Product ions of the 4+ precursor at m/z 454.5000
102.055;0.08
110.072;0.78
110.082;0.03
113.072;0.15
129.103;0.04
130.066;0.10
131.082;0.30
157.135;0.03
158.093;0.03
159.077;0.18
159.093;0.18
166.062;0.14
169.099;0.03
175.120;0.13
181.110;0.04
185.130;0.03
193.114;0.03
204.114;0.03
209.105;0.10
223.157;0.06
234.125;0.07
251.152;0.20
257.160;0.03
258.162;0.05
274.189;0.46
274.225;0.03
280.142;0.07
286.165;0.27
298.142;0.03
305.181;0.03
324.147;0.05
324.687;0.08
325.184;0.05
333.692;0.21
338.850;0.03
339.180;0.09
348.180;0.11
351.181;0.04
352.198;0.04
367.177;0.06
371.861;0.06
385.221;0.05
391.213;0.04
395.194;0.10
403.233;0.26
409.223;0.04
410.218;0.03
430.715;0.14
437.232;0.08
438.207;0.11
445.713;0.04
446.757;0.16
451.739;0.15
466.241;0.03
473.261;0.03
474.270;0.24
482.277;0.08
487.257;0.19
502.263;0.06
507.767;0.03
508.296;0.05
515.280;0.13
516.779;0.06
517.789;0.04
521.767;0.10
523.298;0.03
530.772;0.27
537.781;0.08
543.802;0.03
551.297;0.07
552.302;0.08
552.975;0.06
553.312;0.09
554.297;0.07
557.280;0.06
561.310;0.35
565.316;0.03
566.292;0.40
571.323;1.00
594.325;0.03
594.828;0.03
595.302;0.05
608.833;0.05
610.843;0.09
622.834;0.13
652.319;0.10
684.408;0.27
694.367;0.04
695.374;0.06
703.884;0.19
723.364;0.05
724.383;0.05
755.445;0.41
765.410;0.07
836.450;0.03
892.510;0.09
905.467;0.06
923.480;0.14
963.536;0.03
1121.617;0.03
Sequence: GTIHWVSAAHALPAEVR
P(correct): 99%
Precursor mass error: +6.7 ppm | Backbone bonds with an ion: 15 of 16 | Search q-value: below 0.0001 | Measured neutral mass: 1813.971 Da
Fragment matches:
y1 +R 175.120
y2 +V 274.189
y3 +E 403.233
y4 +A 474.270
y5 +P 571.323
y5^2 286.165
y6 +L 684.408
y7 +A 755.445
y8 +H 892.510
y8^2 446.757
y9 +A 963.536
y9^2 482.277
y10^2 +A 517.789
y11 +S 1121.617
y11^2 561.310
y12^2 +V 610.843
y13^2 +W 703.884
y14^3 +H 515.280
y15^3 +I 552.975
b2 +GT 159.077
b4 +IH 409.223
b5 +W 595.302
b6 +V 694.367
b9 +SAA 923.480
b10^2 +H 530.772
b11^2 +A 566.292
b12^2 +L 622.834
y1-NH3 158.093
y2-NH3 257.160
y3-H2O 385.221
y3-H2O^2 193.114
y5-H2O 553.312
y5-NH3 554.297
y11-H2O^2 552.302
y13-NH3^2 695.374
b4-H2O 391.213
b9-H2O 905.467
b10-H2O^2 521.767
a2 131.082
AL-CO internal 157.135
PA internal 169.099
AH-CO internal 181.110
AL internal 185.130
AH internal 209.105
IH-CO internal 223.157
IH internal 251.152
AAH internal 280.142
PAE internal 298.142
HW internal 324.147
AAHA internal 351.181
TIH internal 352.198
SAAH internal 367.177
IHW internal 437.232
immonium E 102.055
immonium H 110.072
immonium W 159.093

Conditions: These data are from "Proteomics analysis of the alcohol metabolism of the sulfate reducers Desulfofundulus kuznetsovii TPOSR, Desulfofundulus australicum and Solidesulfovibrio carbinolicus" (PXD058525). Label-free proteomics of sulfate-reducing bacteria grown on different alcohols as electron donors, with lactate as a non-alcohol control, to identify the alcohol dehydrogenases and aldehyde oxidoreductases used. Desulfofundulus kuznetsovii TPOSR was grown on methanol, ethanol, propanediols, butanol, pentanol and heptanol, with and without cobalt and vitamin B12. Desulfofundulus australicum and Solidesulfovibrio carbinolicus were grown on methanol, ethanol and lactate, in biological triplicates. Recorded for this sample: material: cells; genotype: wild type; treatment: electron donor: methanol; dose: 20 mM; medium: sulfate basal medium with cobalt and vitamin B12; time: mid-exponential phase. The proteins had been digested by trypsin. Which instrument and fragmentation? Orbitrap Exploris 480 and HCD.